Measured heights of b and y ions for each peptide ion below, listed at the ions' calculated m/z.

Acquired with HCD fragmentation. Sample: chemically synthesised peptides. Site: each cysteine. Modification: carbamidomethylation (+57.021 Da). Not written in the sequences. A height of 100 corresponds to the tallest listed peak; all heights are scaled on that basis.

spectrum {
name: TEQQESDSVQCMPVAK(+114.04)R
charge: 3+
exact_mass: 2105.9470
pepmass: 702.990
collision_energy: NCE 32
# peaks
(1103.545 14) y8
(975.486 28) y7
(905.348 8) b8
(818.316 3) b7
(815.456 20) y6
(746.356 4) y12++
(702.840 8) y11++
(684.415 100) y5
(616.257 7) b5
(587.362 6) y4
(488.294 10) y3
(487.215 5) b4
(417.257 4) y2
(359.156 5) b3
(342.711 13) y5++
(231.098 8) b2
(175.119 9) y1
}

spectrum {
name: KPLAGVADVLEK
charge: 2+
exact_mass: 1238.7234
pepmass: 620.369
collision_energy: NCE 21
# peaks
(1111.636 29) y11
(1093.625 16) b11
(1014.583 20) y10
(964.583 10) b10
(901.499 15) y9
(851.499 4) b9
(830.462 16) y8
(773.440 3) y7
(752.430 28) b8
(674.372 7) y6
(637.403 4) b7
(603.335 3) y5
(566.366 6) b6
(556.322 100) y11++
(547.316 3) b11++
(488.308 35) y4
(482.795 2) b10++
(467.298 3) b5
(410.276 17) b4
(389.239 5) y3
(339.239 10) b3
(276.155 11) y2
(226.155 22) b2
(147.113 16) y1
}

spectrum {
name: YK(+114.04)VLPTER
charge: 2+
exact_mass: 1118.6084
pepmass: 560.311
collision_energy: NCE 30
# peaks
(956.552 5) y7
(715.414 26) b5
(714.414 100) y6
(618.361 10) b4
(615.346 46) y5
(505.277 16) b3
(502.262 61) y4
(478.780 14) y7++
(406.208 16) b2
(405.209 2) y3
(304.162 1) y2
(175.119 7) y1
}

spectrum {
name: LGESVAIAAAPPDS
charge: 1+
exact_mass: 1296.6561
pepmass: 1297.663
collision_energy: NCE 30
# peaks
(883.488 3) b10
(812.451 7) b9
(741.414 6) b8
(670.377 3) b7
(557.293 11) b6
(486.219 2) y5
(415.182 100) y4
(387.187 3) b4
(318.130 13) y3
(300.155 3) b3
}

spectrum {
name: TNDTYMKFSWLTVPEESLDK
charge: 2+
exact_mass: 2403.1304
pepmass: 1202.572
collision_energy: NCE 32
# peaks
(1678.869 8) y14
(1587.751 8) b13
(1550.774 8) y13
(1403.705 17) y12
(1387.635 4) b11
(1316.673 6) y11
(1130.594 14) y10
(1017.510 8) y9
(1001.440 17) b8
(916.462 9) y8
(817.394 100) y7
(726.276 5) b6
(720.341 5) y6
(595.236 7) b5
(591.298 8) y5
(462.256 13) y4
(432.173 10) b4
(375.224 5) y3
(331.125 4) b3
(262.140 12) y2
(147.113 5) y1
}

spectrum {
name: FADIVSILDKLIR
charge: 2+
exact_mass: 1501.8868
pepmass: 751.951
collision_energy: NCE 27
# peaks
(1328.782 4) b12
(1284.789 11) y11
(1215.698 3) b11
(1169.762 5) y10
(1056.678 65) y9
(974.519 4) b9
(957.609 100) y8
(870.577 21) y7
(859.492 1) b8
(757.493 35) y6
(746.408 5) b7
(678.417 10) y12++
(644.409 18) y5
(642.898 33) y11++
(633.324 7) b6
(585.384 19) y10++
(546.292 18) b5
(529.382 20) y4
(528.842 10) y9++
(479.308 4) y8++
(447.224 29) b4
(401.287 6) y3
(334.140 46) b3
(288.203 5) y2
(219.113 8) b2
(175.119 8) y1
}

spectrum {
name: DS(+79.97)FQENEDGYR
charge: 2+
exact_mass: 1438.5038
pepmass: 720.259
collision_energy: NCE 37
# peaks
(1010.417 48) y8
(882.359 86) y7
(753.316 56) y6
(639.273 23) y5
(510.231 28) y4
(395.204 100) y3
(338.182 7) y2
(175.119 40) y1
}